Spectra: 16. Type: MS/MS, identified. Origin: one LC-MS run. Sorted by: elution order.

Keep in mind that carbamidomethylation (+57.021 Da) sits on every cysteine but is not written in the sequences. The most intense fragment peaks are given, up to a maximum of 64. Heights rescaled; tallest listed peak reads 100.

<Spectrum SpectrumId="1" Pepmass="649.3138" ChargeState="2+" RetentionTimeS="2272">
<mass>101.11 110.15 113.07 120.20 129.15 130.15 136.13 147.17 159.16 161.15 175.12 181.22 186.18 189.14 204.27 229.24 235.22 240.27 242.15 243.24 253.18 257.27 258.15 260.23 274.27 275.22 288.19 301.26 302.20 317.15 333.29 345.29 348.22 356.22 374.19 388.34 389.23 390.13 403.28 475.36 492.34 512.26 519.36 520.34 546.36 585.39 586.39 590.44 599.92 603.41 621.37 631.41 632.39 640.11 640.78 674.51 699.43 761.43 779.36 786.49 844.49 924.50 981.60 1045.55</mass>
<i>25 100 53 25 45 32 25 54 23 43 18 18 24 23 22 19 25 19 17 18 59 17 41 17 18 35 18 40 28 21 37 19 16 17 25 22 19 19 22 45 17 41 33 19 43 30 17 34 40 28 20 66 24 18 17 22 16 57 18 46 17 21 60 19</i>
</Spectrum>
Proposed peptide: GMQGYSAQSIQK - almost certain
Chemical formula: C54H88N16O19S
Monoisotopic mass: 1296.6132 Da
Precursor error: -0.1 ppm
Explained intensity: 30%
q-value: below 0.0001
Order not shown by the fragments: G1-M2
Annotated peaks: 129.15 -> y1-H2O, 136.13 -> Imm-Y, 147.17 -> y1, 161.15 -> a2, 189.14 -> b2, 257.27 -> y2-H2O, 275.22 -> y2, 317.15 -> b3, 356.22 -> b4-H2O, 374.19 -> b4, 388.34 -> y3, 475.36 -> y4, 603.41 -> y5, 674.51 -> y6, 761.43 -> y7, 924.50 -> y8, 981.60 -> y9

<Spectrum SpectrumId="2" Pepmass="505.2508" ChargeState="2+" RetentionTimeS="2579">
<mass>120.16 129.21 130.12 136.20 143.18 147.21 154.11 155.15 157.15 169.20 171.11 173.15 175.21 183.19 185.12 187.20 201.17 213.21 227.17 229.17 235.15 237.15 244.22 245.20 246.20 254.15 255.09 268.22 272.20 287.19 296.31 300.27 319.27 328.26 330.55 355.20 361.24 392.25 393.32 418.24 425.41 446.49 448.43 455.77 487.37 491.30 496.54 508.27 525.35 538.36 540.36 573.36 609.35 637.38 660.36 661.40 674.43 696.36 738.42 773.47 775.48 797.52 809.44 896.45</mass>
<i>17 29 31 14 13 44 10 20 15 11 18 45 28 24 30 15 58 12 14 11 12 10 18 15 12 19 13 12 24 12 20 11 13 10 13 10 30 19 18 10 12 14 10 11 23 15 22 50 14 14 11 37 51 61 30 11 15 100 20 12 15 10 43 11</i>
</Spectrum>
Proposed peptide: EALSTFGER - almost certain
Chemical formula: C43H68N12O16
Monoisotopic mass: 1008.4876 Da
Precursor error: -0.6 ppm
Explained intensity: 37%
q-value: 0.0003
Order not shown by the fragments: E1-A2, G7-E8
Annotated peaks: 120.16 -> Imm-F, 157.15 -> y1-H2O, 173.15 -> a2, 175.21 -> y1, 183.19 -> b2-H2O, 201.17 -> b2, 287.19 -> y2-NH3, 361.24 -> y3, 491.30 -> y4-NH3, 496.54 -> precursor-H2O²⁺, 508.27 -> y4, 609.35 -> y5, 696.36 -> y6, 809.44 -> y7

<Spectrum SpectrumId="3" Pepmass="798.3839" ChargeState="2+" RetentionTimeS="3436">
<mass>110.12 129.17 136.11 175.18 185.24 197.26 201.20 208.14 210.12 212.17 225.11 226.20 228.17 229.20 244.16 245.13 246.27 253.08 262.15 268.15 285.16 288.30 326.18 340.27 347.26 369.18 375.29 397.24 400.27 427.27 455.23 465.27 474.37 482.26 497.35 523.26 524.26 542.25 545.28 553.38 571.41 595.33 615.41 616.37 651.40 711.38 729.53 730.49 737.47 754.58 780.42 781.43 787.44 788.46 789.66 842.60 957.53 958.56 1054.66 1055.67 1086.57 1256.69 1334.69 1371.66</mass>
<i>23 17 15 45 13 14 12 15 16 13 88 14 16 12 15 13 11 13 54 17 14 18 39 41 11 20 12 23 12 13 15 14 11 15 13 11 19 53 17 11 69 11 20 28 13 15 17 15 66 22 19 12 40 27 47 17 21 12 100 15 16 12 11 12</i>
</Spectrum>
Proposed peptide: SHDSDPDIIAAVAER - almost certain
Chemical formula: C66H106N20O26
Monoisotopic mass: 1594.7587 Da
Precursor error: -3.4 ppm
Explained intensity: 43%
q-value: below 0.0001
Order not shown by the fragments: S1-H2, A13-E14
Annotated peaks: 110.12 -> Imm-H, 175.18 -> y1, 197.26 -> a2, 225.11 -> b2, 340.27 -> b3, 375.29 -> y3, 427.27 -> b4, 474.37 -> y4, 524.26 -> b5-H2O, 542.25 -> b5, 545.28 -> y5, 616.37 -> y6, 711.38 -> b14²⁺ or y7-H2O, 729.53 -> y7, 789.66 -> precursor-H2O²⁺, 842.60 -> y8, 957.53 -> y9, 958.56 -> y9 isotope, 1054.66 -> y10, 1055.67 -> y10 isotope, 1256.69 -> y12, 1371.66 -> y13

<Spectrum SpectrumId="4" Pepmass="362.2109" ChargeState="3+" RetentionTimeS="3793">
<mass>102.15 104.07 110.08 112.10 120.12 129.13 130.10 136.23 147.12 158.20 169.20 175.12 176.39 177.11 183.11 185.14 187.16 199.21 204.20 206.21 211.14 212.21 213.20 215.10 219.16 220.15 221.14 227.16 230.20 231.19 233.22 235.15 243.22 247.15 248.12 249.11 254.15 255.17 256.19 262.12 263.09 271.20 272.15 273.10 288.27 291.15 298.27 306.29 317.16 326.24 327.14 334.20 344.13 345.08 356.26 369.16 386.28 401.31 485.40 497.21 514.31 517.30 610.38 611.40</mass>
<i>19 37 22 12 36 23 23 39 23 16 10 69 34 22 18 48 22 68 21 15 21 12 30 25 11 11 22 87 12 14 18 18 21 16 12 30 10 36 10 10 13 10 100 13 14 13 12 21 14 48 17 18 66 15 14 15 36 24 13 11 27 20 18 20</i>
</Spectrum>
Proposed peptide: LIVIEMNPR - almost certain
Chemical formula: C48H85N13O13S
Monoisotopic mass: 1083.6111 Da
Precursor error: -0.2 ppm
Explained intensity: 32%
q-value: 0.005
Order not shown by the fragments: I4-E5
Annotated peaks: 104.07 -> Imm-M, 175.12 -> y1, 199.21 -> a2, 227.16 -> b2, 254.15 -> y2-H2O, 272.15 -> y2, 298.27 -> a3, 326.24 -> b3, 369.16 -> y3-NH3, 386.28 -> y3, 517.30 -> y4

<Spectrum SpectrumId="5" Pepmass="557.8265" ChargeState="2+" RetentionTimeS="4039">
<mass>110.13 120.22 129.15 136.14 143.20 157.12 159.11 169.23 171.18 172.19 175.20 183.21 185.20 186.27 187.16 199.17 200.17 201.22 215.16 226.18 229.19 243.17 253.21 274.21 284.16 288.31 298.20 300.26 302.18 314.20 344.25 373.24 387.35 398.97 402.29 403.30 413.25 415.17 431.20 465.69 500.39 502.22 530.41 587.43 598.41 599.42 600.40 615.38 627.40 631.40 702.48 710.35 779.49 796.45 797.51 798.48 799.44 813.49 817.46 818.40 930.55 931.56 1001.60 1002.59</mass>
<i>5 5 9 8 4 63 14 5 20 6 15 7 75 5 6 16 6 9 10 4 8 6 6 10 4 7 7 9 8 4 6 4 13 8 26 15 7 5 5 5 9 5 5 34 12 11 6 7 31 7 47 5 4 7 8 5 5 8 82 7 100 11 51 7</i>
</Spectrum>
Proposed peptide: IALDDSLVIR - almost certain
Chemical formula: C49H87N13O16
Monoisotopic mass: 1113.6394 Da
Precursor error: -0.8 ppm
Explained intensity: 59%
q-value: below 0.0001
Order not shown by the fragments: none
Annotated peaks: 157.12 -> a2 or y1-H2O, 175.20 -> y1, 185.20 -> b2, 288.31 -> y2, 298.20 -> b3, 387.35 -> y3, 413.25 -> b4, 500.39 -> y4, 587.43 -> y5, 615.38 -> b6, 702.48 -> y6, 710.35 -> b7-H2O, 817.46 -> y7, 818.40 -> y7 isotope, 930.55 -> y8, 931.56 -> y8 isotope, 1001.60 -> y9, 1002.59 -> y9 isotope

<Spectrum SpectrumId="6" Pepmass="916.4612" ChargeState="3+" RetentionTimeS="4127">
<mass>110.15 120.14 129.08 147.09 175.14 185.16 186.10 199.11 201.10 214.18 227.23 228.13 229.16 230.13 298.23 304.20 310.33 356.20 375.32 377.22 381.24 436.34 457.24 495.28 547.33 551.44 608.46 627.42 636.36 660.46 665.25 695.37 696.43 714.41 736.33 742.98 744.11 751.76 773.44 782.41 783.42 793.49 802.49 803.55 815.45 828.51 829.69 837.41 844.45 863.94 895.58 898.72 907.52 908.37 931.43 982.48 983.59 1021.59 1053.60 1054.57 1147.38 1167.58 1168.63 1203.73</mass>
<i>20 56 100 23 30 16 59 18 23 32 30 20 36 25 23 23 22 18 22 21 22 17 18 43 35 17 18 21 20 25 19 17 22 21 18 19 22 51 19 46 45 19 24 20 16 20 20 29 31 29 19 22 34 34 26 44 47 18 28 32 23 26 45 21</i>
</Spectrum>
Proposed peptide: NVKPVHQMLHSVGLDALATANDM[+15.9949]NR - almost certain
Chemical formula: C115H191N37O37S2
Monoisotopic mass: 2746.3643 Da
Precursor error: -0.9 ppm
Explained intensity: 30%
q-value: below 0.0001
Order not shown by the fragments: N1-V2, P4-M8, L9-H10, V12-G13, L14-D15, M23-N24
Annotated peaks: 110.15 -> Imm-H, 175.14 -> y1, 186.10 -> a2, 214.18 -> b2, 436.34 -> y3, 551.44 -> y4, 636.36 -> b11²⁺, 665.25 -> y5, 695.37 -> b20³⁺, 714.41 -> b13²⁺, 736.33 -> y6, 782.41 -> y15²⁺, 828.51 -> b15²⁺, 837.41 -> y7, 863.94 -> b16²⁺, 907.52 -> y17²⁺, 908.37 -> y8, 1021.59 -> y9, 1167.58 -> b10-NH3, 1203.73 -> y22²⁺

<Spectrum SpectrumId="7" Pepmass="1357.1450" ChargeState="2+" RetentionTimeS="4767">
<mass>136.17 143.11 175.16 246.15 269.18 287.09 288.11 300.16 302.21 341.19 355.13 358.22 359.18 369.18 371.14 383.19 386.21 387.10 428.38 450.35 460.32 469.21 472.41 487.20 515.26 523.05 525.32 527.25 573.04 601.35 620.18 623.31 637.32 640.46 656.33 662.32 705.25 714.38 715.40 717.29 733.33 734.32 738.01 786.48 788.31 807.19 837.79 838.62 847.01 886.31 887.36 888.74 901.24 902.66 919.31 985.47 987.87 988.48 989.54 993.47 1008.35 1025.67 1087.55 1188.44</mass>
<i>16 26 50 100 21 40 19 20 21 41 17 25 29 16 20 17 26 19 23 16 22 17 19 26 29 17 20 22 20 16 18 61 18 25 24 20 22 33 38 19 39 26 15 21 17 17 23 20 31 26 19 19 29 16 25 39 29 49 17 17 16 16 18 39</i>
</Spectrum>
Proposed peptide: GIEATANFDTGPLTHTVSYDYVDAR - almost certain
Chemical formula: C119H177N31O42
Monoisotopic mass: 2712.2667 Da
Precursor error: +3.2 ppm
Explained intensity: 36%
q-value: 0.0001
Order not shown by the fragments: G1-E3, A6-D9, T10-H15, S18-D20, V22-D23
Annotated peaks: 136.17 -> Imm-Y, 143.11 -> a2, 175.16 -> y1, 246.15 -> y2, 300.16 -> b3, 371.14 -> b4, 460.32 -> y4, 472.41 -> b5, 515.26 -> a6, 525.32 -> b6-H2O, 623.31 -> y5, 786.48 -> b8-H2O, 901.24 -> y7 or b9-H2O, 919.31 -> b9, 988.48 -> y8, 989.54 -> y8 isotope, 1087.55 -> y9, 1188.44 -> y10

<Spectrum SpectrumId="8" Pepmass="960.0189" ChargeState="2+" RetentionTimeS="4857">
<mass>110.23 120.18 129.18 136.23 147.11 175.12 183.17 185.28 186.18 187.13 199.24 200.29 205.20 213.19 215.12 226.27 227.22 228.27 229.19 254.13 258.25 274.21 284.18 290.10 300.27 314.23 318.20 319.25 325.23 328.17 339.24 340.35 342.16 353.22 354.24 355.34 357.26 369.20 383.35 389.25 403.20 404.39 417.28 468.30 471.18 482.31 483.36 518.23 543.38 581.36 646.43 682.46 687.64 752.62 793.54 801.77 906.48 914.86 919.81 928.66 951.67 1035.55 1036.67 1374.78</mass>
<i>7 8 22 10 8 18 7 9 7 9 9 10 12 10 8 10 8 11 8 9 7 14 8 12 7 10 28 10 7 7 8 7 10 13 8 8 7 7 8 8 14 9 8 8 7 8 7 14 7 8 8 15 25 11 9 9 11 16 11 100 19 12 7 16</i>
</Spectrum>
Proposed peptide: M[+15.9949]GLVEPLKELFKDEVR - almost certain
Chemical formula: C86H143N21O26S
Monoisotopic mass: 1918.0234 Da
Precursor error: -0.1 ppm
Explained intensity: 30%
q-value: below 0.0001
Order not shown by the fragments: M1-G2, P6-K8
Annotated peaks: 175.12 -> y1, 187.13 -> b2-H2O, 205.20 -> b2, 274.21 -> y2, 290.10 -> a3, 300.27 -> b3-H2O, 318.20 -> b3, 389.25 -> a4, 403.20 -> y3, 417.28 -> b4, 518.23 -> y4, 646.43 -> y5, 687.64 -> y11²⁺, 793.54 -> y6, 801.77 -> y13²⁺, 906.48 -> y7, 1035.55 -> y8, 1036.67 -> y8 isotope

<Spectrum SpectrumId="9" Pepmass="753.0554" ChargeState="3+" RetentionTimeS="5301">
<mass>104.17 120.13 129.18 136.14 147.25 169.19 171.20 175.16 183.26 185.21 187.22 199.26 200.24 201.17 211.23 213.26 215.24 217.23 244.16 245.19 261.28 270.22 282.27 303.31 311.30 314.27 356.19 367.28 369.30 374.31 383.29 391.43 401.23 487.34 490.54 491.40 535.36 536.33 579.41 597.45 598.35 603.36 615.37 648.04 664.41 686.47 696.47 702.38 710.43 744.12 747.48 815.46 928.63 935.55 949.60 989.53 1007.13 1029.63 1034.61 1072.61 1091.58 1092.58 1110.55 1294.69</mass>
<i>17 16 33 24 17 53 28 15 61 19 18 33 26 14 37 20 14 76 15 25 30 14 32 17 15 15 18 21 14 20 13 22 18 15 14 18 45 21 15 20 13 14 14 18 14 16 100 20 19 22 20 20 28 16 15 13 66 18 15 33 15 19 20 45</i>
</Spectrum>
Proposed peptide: IMDEQQQQVKDDIAQLLNK - almost certain
Chemical formula: C95H161N27O34S
Monoisotopic mass: 2256.1420 Da
Precursor error: +1.1 ppm
Explained intensity: 31%
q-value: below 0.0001
Order not shown by the fragments: E4-V9, D11-I13
Annotated peaks: 104.17 -> Imm-M, 129.18 -> y1-H2O, 147.25 -> y1, 217.23 -> a2, 244.16 -> y2-NH3 or y4²⁺, 245.19 -> b2, 261.28 -> y2, 356.19 -> y3-H2O, 374.31 -> y3, 487.34 -> y4, 579.41 -> y10²⁺, 597.45 -> y5-H2O, 615.37 -> y5, 686.47 -> y6, 747.48 -> precursor-H2O³⁺, 949.60 -> y16²⁺, 1007.13 -> y17²⁺, 1029.63 -> y9, 1072.61 -> y18²⁺

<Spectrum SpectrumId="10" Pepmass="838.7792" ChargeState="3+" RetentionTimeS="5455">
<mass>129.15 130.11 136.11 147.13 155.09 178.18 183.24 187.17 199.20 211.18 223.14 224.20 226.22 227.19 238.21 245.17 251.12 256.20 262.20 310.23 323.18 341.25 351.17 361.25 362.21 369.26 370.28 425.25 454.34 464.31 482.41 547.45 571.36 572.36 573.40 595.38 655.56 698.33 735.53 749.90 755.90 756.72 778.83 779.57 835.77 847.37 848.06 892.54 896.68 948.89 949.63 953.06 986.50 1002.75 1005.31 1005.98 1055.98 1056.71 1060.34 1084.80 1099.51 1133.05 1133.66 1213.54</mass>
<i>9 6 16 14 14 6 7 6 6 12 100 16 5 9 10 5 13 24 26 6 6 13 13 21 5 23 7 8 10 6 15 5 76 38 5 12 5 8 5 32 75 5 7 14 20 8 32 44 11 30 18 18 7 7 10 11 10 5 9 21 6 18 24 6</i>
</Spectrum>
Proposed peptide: SYPGTLILISHDRDFLDPIVDK - almost certain
Chemical formula: C115H180N28O35
Monoisotopic mass: 2513.3166 Da
Precursor error: -0.3 ppm
Explained intensity: 49%
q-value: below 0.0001
Order not shown by the fragments: S1-Y2, P3-G4, H11-D17, P18-I19
Annotated peaks: 129.15 -> y1-H2O, 136.11 -> Imm-Y, 147.13 -> y1, 223.14 -> a2, 245.17 -> y2-NH3, 251.12 -> b2, 262.20 -> y2, 361.25 -> y3, 362.21 -> y3 isotope, 571.36 -> y5, 572.36 -> y5 isotope, 595.38 -> y15³⁺, 735.53 -> y12²⁺, 755.90 -> y20³⁺, 778.83 -> y13²⁺, 835.77 -> y14²⁺, 948.89 -> y16²⁺, 1005.31 -> y17²⁺, 1055.98 -> y18²⁺, 1133.05 -> y20²⁺

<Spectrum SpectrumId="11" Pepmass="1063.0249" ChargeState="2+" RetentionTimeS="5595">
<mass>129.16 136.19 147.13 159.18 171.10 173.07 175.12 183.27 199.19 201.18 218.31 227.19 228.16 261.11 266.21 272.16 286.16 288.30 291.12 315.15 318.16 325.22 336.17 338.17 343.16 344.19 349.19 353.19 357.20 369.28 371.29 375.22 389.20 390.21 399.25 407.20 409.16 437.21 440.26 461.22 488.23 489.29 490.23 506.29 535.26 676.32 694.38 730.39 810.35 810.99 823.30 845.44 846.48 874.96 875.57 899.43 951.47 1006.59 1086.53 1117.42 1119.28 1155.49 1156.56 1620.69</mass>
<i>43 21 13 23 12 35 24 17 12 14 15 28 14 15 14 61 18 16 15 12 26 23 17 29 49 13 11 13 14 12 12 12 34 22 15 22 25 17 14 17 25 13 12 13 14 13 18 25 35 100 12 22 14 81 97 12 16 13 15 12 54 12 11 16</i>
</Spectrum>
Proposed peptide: TAVAYPPASLANTFGEWMAK - highly likely
Chemical formula: C98H145N23O28S
Monoisotopic mass: 2124.0350 Da
Precursor error: +0.1 ppm
Explained intensity: 29%
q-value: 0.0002
Order not shown by the fragments: T1-A2, P6-E16
Annotated peaks: 129.16 -> y1-H2O, 136.19 -> Imm-Y, 147.13 -> y1, 159.18 -> Imm-W, 173.07 -> b2, 201.18 -> y2-NH3, 218.31 -> y2, 272.16 -> b3, 315.15 -> a4, 325.22 -> b4-H2O, 343.16 -> b4, 349.19 -> y3, 488.23 -> b5-H2O, 506.29 -> b5, 535.26 -> y4, 810.35 -> y15²⁺, 951.47 -> y8-H2O

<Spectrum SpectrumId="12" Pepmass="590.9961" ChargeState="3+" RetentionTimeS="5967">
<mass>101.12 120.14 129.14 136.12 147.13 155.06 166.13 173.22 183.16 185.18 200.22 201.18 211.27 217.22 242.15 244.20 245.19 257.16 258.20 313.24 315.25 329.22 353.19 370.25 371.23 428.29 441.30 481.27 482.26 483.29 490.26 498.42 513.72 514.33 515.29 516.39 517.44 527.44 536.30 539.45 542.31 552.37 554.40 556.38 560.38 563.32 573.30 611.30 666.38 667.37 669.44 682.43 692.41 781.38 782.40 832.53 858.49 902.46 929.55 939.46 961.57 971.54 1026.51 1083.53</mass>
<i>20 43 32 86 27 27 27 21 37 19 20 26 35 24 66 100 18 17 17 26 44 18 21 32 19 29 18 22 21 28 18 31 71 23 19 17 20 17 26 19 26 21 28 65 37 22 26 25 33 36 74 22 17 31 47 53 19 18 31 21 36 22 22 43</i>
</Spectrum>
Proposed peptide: GALQQLAQEYLQLAPK - almost certain
Chemical formula: C80H131N21O24
Monoisotopic mass: 1769.9676 Da
Precursor error: -0.6 ppm
Explained intensity: 42%
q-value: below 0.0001
Order not shown by the fragments: G1-A2
Annotated peaks: 101.12 -> a2, 129.14 -> b2, 136.12 -> Imm-Y, 147.13 -> y1, 242.15 -> b3, 244.20 -> y2, 315.25 -> y3, 353.19 -> b4-NH3, 370.25 -> b4, 428.29 -> y4, 481.27 -> y8²⁺ or b5-NH3, 498.42 -> b5, 556.38 -> y5, 611.30 -> b6, 669.44 -> y6, 682.43 -> b7, 692.41 -> y12-H2O²⁺, 832.53 -> y7, 939.46 -> b9, 961.57 -> y8

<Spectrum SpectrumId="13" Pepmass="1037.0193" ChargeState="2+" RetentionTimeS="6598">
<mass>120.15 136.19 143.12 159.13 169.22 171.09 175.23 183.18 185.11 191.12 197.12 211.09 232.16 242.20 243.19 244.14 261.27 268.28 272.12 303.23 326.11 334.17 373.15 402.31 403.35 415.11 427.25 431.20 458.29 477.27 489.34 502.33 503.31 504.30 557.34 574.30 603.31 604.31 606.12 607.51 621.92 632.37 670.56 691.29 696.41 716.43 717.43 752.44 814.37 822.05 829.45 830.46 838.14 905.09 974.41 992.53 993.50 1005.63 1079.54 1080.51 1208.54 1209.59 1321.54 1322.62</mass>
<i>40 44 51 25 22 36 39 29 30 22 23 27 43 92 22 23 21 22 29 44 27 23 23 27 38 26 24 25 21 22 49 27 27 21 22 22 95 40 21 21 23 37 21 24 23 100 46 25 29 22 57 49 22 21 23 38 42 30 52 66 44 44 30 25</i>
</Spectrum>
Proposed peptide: GIAFDTM[+15.9949]LESYILNSVAGR - almost certain
Chemical formula: C91H145N23O30S
Monoisotopic mass: 2072.0248 Da
Precursor error: -0.4 ppm
Explained intensity: 45%
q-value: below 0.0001
Order not shown by the fragments: G1-I2, F4-D5, T6-M7
Annotated peaks: 120.15 -> Imm-F, 136.19 -> Imm-Y, 143.12 -> a2, 171.09 -> b2, 175.23 -> y1, 232.16 -> y2, 242.20 -> b3, 303.23 -> y3, 402.31 -> y4, 489.34 -> y5, 504.30 -> b5, 603.31 -> y6, 604.31 -> y6 isotope, 716.43 -> y7, 717.43 -> y7 isotope, 752.44 -> b7, 829.45 -> y8, 992.53 -> y9, 1079.54 -> y10, 1208.54 -> y11

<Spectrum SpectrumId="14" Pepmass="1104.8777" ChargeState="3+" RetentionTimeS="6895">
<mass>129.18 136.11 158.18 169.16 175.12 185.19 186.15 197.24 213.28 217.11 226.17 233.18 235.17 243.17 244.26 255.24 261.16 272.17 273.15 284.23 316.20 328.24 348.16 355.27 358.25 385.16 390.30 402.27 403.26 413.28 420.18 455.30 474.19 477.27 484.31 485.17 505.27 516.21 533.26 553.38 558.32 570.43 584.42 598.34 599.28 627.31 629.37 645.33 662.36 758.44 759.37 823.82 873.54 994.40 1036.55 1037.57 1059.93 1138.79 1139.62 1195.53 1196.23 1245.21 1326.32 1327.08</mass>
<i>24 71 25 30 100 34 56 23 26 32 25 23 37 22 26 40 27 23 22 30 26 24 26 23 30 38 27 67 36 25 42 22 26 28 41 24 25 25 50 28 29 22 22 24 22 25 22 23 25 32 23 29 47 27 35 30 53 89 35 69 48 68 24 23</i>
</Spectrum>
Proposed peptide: NASM[+15.9949]LEYVIASMQNVQALRPFLEQCIDR - highly likely
Chemical formula: C142H230N40O45S3
Monoisotopic mass: 3311.6101 Da
Precursor error: +0.4 ppm
Explained intensity: 39%
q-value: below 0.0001
Order not shown by the fragments: N1-A2, S3-M4, V8-I9, A10-S11, Q13-C25, I26-D27
Annotated peaks: 136.11 -> Imm-Y, 158.18 -> a2 or y1-NH3, 169.16 -> b2-NH3, 175.12 -> y1, 186.15 -> b2, 272.17 -> y2-H2O, 403.26 -> y3, 413.28 -> b7²⁺, 420.18 -> b4, 505.27 -> a5, 516.21 -> b5-NH3, 533.26 -> b5, 598.34 -> b11²⁺, 645.33 -> b6-NH3, 662.36 -> b6, 994.40 -> y16²⁺, 1059.93 -> y17²⁺, 1138.79 -> y19²⁺, 1195.53 -> b11 or y20²⁺, 1326.32 -> y22²⁺

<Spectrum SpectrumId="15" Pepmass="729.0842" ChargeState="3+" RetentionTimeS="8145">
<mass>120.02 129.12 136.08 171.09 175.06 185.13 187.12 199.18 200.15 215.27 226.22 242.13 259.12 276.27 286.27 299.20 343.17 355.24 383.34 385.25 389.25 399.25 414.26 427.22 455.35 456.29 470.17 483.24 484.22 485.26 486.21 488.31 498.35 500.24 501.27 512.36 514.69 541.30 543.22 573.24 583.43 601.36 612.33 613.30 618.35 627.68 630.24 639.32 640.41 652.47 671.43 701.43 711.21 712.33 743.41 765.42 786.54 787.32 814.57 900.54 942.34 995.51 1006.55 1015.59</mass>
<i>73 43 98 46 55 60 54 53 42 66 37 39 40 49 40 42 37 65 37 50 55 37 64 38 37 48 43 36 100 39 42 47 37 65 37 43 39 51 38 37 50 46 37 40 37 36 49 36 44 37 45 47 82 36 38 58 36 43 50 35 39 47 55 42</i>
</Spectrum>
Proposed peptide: TLAGLLAGGALGLAGALM[+15.9949]QTLTR - almost certain
Chemical formula: C95H169N27O29S
Monoisotopic mass: 2184.2300 Da
Precursor error: +0.3 ppm
Explained intensity: 23%
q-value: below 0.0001
Order not shown by the fragments: T1-A3, L6-A7, G8-G12, L13-A14, G15-L17, Q19-T20
Annotated peaks: 175.06 -> y1, 187.12 -> a2, 276.27 -> y2, 286.27 -> b3, 343.17 -> b4, 389.25 -> y3, 456.29 -> b5, 498.35 -> b12²⁺, 618.35 -> y5, 640.41 -> b7, 711.21 -> b17²⁺, 765.42 -> y6, 995.51 -> b12, 1006.55 -> y9

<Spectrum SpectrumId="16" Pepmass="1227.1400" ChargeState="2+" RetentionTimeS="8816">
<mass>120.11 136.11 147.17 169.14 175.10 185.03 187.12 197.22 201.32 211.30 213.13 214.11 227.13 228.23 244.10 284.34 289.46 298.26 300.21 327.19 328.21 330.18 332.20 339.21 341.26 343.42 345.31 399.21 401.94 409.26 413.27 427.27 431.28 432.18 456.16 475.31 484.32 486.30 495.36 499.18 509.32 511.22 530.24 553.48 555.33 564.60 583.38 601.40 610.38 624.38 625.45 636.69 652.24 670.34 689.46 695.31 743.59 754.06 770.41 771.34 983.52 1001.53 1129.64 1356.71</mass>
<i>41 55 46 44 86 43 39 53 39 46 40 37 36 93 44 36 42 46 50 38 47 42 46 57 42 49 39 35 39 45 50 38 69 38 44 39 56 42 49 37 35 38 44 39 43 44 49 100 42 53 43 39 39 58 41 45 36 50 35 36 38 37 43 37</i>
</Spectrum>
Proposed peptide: DTTLVALGGGVIGDLTGFAAASYQR - highly likely
Chemical formula: C108H173N29O36
Monoisotopic mass: 2452.2598 Da
Precursor error: +2.3 ppm
Explained intensity: 24%
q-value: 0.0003
Order not shown by the fragments: D1-L4, L7-G8, G9-I12, G13-A19, A21-Q24
Annotated peaks: 120.11 -> Imm-F, 136.11 -> Imm-Y, 175.10 -> y1, 300.21 -> b3-H2O, 413.27 -> b4-H2O, 431.28 -> b4, 530.24 -> b5, 583.38 -> b6-H2O, 601.40 -> b6, 624.38 -> y5, 695.31 -> y6, 771.34 -> b8, 1356.71 -> y13

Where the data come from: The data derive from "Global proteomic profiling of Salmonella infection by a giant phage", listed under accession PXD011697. The sample was taken from Salmonella phage SPN3US. Recorded for this sample: material: cells; medium: M9CA medium with glucose. Protein cleavage by trypsin. Instrument of acquisition: Orbitrap Fusion Lumos. Expect fragment mass errors of up to 0.5 m/z.